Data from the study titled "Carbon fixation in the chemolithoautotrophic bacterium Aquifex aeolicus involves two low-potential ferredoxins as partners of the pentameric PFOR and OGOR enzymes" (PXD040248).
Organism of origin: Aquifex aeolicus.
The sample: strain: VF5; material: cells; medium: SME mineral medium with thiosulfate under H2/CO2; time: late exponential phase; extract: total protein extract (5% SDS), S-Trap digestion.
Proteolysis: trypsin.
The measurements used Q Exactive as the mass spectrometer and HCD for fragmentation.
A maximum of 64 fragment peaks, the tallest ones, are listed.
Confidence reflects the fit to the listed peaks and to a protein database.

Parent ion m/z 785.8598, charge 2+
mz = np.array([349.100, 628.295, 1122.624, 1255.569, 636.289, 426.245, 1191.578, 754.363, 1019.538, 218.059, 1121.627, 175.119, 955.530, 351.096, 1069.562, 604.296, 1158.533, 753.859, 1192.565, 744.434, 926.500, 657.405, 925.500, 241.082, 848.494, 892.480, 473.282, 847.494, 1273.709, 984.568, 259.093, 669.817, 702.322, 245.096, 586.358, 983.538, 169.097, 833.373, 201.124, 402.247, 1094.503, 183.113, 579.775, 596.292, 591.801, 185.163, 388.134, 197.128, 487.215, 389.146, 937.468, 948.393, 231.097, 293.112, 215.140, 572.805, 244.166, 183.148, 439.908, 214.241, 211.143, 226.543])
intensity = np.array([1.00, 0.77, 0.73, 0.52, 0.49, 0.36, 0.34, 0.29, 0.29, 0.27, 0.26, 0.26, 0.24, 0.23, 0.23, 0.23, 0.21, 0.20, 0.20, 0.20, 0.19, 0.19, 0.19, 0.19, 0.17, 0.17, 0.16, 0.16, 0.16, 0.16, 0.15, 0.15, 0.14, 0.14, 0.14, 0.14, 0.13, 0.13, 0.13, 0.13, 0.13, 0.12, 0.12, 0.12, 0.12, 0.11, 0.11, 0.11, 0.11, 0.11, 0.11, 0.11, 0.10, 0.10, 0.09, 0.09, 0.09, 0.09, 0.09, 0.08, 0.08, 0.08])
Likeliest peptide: APM[+15.9949]PPIDMEM[+15.9949]PPGR (0.90) / APM[+15.9949]PPIDM[+15.9949]EMPPGR (0.05)
Molecular formula: C66H107N17O21S3 | Calculated monoisotopic mass: 1569.6990 Da | Precursor mass error: +3.9 ppm | Share of listed intensity explained: 29% | Bonds covered: 8 of 13 | Protein: Ferredoxin oxidoreductase alpha subunit (forA1, O67254) | Species: Aquifex aeolicus
Annotated peaks (top candidate): {"169.097": "b2", "175.119": "y1", "426.245": "y4", "579.775": "y10^2+", "596.292": "y11-CH4SO^2+", "628.295": "y11^2+", "702.322": "y6", "753.859": "precursor-CH4SO^2+", "754.363": "precursor-CH4SO^2+ isotope", "833.373": "y7", "948.393": "y8", "1158.533": "y10", "1191.578": "y11-CH4SO", "1255.569": "y11"}